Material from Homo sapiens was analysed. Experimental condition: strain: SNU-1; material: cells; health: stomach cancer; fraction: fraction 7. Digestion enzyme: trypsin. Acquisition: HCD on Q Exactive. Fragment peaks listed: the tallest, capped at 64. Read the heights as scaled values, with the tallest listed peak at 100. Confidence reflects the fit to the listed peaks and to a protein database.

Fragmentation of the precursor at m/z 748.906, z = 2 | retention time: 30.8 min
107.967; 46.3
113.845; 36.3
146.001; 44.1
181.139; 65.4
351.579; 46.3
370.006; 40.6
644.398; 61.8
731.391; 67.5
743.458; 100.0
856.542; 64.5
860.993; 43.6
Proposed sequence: GNTSGSHIVNHLVR[Label:13C(6)] (probable, 90%)
Elemental formula: C56[13C]6H103N23O20 | Calculated monoisotopic mass: 1495.7951 Da | Backbone bonds with an ion: 4 of 13 | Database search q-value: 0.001 | Neutral mass: 1495.797 Da | Order taken from the database: G1-H7, N10-V13
Annotated peaks: 181.139 -> y1, 644.398 -> y5, 743.458 -> y6, 856.542 -> y7